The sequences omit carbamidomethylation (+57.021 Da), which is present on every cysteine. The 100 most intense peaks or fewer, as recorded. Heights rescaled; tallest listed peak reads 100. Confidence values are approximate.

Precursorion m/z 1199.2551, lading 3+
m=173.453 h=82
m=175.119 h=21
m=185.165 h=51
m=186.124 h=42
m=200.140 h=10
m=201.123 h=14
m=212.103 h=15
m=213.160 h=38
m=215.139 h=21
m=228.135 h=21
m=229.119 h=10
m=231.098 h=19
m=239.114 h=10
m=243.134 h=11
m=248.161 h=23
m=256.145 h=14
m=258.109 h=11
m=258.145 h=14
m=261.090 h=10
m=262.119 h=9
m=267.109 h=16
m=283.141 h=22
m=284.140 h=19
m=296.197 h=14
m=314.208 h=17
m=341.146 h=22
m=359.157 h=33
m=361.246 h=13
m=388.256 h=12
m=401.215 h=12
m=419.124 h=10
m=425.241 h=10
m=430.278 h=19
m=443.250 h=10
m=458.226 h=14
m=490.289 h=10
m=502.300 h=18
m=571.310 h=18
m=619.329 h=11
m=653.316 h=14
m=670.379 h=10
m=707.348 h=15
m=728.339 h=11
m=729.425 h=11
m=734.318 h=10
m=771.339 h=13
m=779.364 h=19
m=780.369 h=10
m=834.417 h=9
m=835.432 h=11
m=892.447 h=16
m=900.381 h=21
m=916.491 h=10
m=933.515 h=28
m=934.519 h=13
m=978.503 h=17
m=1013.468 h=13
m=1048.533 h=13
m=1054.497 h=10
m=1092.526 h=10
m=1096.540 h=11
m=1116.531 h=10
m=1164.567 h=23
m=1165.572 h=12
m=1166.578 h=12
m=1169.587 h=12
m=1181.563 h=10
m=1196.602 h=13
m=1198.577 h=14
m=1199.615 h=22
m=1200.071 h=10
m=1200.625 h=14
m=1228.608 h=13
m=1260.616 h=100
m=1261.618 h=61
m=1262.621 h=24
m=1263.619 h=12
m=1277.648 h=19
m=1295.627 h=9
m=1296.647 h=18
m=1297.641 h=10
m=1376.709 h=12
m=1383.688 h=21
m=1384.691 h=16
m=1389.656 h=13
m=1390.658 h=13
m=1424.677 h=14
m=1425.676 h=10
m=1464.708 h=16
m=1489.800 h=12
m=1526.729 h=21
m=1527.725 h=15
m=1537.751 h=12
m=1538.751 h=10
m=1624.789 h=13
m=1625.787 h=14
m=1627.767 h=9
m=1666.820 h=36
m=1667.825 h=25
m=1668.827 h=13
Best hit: VITEQVNNLEHVIFANFTHEPAAELCEELTK
Posterior probability: 90%
Modifications: only the fixed ones
Formula: C159H247N41O52S
Backbone bonds with an ion: 20 of 30
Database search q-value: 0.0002
Organism: Fusobacterium nucleatum
Precursor neutral mass: 3594.743 Da
Order not fixed by the main ion series: V1-I2, N7-E10, F14-F17, P21-A22, A23-E24, T30-K31
Identified fragments: y2 (248.161), y3 (361.246), y4 (490.289), y5 (619.329), y6 (779.364), y7 (892.447), y9 (1092.526), y11 (1260.616), y12 (1389.656), y13 (1526.729), y14 (1627.767), y21(2+) (1228.608), b2 (213.160), b3 (314.208), b4 (443.250), b5 (571.310), b6 (670.379), b11 (1277.648), b12 (1376.709), b13 (1489.800), b3-H2O (296.197), b4-H2O (425.241), a2 (185.165), int TEQ-H2O (341.146), int TEQ (359.157), int CEE (419.124), int TEQV (458.226), y6 M+1 (780.369), y11 M+1 (1261.618), y11 M+2 (1262.621), y11 M+3 (1263.619), y12 M+1 (1390.658), y13 M+1 (1527.725)

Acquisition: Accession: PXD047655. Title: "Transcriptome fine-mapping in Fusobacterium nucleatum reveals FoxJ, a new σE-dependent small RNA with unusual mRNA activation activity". Taxon: Fusobacterium nucleatum subsp. nucleatum ATCC 23726. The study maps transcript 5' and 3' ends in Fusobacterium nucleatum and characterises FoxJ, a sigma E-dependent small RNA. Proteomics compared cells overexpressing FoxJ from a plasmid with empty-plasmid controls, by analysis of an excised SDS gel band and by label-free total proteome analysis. Recorded for this sample: strain: ATCC 23726; material: cells; genome: NZ_CP028109.1. The proteins were cleaved with trypsin. Instrument used: Orbitrap Fusion. Fragmentation used: HCD.